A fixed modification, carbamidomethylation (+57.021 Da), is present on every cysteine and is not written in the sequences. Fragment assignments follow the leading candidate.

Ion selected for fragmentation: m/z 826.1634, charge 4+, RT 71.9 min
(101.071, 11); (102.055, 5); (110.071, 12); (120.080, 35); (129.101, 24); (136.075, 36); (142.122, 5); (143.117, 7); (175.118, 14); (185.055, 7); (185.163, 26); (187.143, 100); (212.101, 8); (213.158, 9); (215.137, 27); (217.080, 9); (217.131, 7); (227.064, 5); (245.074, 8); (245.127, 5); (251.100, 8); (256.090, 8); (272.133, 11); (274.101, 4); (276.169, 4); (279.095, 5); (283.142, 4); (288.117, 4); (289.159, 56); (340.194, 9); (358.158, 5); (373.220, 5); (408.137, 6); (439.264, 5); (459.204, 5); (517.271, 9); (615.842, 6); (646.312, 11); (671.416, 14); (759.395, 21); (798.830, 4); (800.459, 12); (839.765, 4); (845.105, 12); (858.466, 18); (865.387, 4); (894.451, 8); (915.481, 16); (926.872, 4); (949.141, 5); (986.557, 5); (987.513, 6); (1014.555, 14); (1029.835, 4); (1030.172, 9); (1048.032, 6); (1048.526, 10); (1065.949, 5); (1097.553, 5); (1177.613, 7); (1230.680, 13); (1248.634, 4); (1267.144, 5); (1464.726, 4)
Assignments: 175.118 is y1+ +R, 289.159 is y2+ +N, 517.271 is y4+ +LD, 646.312 is y5+ +E, 759.395 is y6+ +L, 858.466 is y7+ +V, 986.557 is y8+ +K, 1230.680 is y10+ +PF, 615.842 is y10++, 1048.032 is y17++, 1097.553 is y18++ +V, 1267.144 is y21++ +PNK, 845.105 is y21+++, 1029.835 is y25+++, 215.137 is b2+ +TL, 459.204 is b4+ +ED, 272.133 is y2-NH3+, 187.143 is a2+, 185.163 is internal VL-CO, 212.101 is internal PN, 213.158 is internal VL, 217.080 is internal ED-CO, 217.131 is internal FP-CO, 227.064 is internal ED-H2O, 245.074 is internal ED, 245.127 is internal FP, 251.100 is internal DY-CO, 276.169 is internal FK, 279.095 is internal DY, 340.194 is internal PNK, 358.158 is internal LED, 373.220 is internal PFK, 408.137 is internal EDY, 439.264 is internal PNKV, 101.071 is imm. Q, 102.055 is imm. E, 110.071 is imm. H, 120.080 is imm. F, 136.075 is imm. Y, 1030.172 is y25+++ isotope, 1048.526 is y17++ isotope
Candidate: TLEDYFPNKVHQQEVNEPFKVLELDNR (secure, 99%)
Modifications: none | Formula: C148H225N39O47 | Theoretical neutral mass: 3300.6415 Da | Precursor mass error: -5.1 ppm | Matched intensity: 77% | Bonds covered: 13 of 26 | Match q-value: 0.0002 | Precursor neutral mass: 3300.624 Da | Residues the ladder does not order: T1-L2, E3-D4, Y5-F6, P7-K9, H11-E17, P18-F19, L24-D25

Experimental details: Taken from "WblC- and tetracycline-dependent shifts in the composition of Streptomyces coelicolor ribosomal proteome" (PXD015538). The sample derives from Streptomyces coelicolor A3(2). Recorded for this sample: strain: A3(2); material: 70S ribosome fraction; genotype: wild type; treatment: untreated. Enzyme used for proteolysis: trypsin. MS instrument: Q Exactive | fragmentation: HCD.